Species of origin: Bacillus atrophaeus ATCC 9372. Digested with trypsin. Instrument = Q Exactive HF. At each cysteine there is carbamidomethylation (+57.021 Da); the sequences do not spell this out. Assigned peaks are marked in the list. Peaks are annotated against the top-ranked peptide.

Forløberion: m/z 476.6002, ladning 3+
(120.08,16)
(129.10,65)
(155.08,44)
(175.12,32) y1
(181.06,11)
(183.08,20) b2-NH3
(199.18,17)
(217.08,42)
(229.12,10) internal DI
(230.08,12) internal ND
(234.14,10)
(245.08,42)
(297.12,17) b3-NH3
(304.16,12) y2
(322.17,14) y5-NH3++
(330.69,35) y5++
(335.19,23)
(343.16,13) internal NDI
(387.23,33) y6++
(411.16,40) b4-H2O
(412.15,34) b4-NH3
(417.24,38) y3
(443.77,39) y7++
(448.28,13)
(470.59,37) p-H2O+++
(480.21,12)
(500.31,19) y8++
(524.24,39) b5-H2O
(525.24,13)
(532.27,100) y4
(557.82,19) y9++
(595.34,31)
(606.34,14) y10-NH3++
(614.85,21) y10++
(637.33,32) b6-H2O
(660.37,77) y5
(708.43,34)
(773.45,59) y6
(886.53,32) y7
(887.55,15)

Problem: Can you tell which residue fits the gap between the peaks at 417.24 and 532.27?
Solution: Observed 115.03, residue mass 115.03, matched to aspartate (D).

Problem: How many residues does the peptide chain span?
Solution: The peptide is 12 residues long.

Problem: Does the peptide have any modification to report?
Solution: None.

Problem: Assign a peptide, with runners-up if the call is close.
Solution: QANDILLKDIER
Chance of being right: 99%
Probable co-eluting peptide: DELFITSK/2 at m/z 476.75, with y2 234.14, b2 245.08, y3 335.19, y4 448.28, y5 595.34, y6 708.43